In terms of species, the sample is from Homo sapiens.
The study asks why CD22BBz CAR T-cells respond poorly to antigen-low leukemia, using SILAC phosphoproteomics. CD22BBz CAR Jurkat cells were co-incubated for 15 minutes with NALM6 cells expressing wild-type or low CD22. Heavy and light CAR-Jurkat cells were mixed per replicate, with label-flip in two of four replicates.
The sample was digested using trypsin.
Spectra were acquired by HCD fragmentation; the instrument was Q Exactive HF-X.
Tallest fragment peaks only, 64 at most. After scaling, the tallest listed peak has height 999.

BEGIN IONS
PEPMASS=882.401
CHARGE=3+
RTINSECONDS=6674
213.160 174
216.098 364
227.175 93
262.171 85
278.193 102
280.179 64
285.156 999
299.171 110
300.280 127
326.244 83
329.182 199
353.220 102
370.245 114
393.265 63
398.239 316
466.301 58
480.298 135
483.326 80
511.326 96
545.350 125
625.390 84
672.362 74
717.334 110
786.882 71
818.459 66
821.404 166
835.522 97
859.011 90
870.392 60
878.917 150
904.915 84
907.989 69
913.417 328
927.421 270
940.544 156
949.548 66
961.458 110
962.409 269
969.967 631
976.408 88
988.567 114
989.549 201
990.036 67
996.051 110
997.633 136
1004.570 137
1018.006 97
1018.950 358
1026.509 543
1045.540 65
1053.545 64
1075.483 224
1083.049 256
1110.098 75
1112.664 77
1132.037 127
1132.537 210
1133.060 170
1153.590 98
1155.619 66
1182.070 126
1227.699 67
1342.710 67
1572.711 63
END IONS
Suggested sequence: GQVIIIS[+79.9663]DS[+79.9663]DDDDDER[+6.0201]ILSLEK[+4.0251] [very high]
Chemical formula: C97[13C]6H169[2H]4N27O49P2 | Calculated mass: 2644.1803 Da | Matched intensity: 40% | Backbone bonds with an ion: 12 of 21 | From protein: Probable helicase senataxin (SETX, Q7Z333) | Precursor neutral mass: 2644.181 Da
Matched peaks: 262.171 y2-H2O+; 280.179 y2+; 285.156 b3+; 326.244 VII internal; 370.245 a4+; 393.265 y3+; 398.239 b4+; 480.298 y4+; 483.326 a5+; 511.326 b5+; 786.882 y13++; 821.404 y14-H3PO4++; 870.392 y14++; 878.917 y15-H3PO4++; 962.409 y16-H3PO4++; 997.633 y8+; 1018.950 y17-H3PO4++; 1075.483 y18-H3PO4++; 1112.664 y9+; 1132.037 y19-H3PO4++; 1132.537 y19-H3PO4++ isotope; 1227.699 y10+; 1342.710 y11+